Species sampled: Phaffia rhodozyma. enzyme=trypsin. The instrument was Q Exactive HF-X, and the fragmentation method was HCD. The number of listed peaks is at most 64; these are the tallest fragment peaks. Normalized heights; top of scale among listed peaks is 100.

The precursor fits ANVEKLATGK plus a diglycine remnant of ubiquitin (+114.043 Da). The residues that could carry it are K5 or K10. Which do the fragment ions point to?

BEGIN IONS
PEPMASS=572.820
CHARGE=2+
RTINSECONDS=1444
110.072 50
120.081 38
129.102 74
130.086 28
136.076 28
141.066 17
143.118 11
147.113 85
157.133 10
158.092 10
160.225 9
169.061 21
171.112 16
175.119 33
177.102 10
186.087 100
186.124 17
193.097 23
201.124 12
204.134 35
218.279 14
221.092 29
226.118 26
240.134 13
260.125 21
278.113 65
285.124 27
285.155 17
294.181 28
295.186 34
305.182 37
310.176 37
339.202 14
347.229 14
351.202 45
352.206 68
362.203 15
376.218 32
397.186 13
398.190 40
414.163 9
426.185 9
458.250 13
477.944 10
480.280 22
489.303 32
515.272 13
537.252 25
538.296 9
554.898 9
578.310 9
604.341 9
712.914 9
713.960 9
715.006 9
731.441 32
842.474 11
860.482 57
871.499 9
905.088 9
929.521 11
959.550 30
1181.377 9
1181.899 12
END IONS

The modification is located at K5, i.e. ANVEK(+114.04)LATGK. y1 at 147.113, y2 at 204.134 and y3 at 305.182: consistent with K5, not with K10.

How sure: 99%
Marked peaks: y1-H2O (129.102), y1-NH3 (130.086), y1 (147.113), a2 (158.092), b2-NH3 (169.061), b2 (186.087), y2-H2O (186.124), y2 (204.134), b3 (285.155), y3 (305.182), y4 (376.218), y8^2 (480.280), y5 (489.303), y6 (731.441), y7-H2O (842.474), y7 (860.482), y8 (959.550)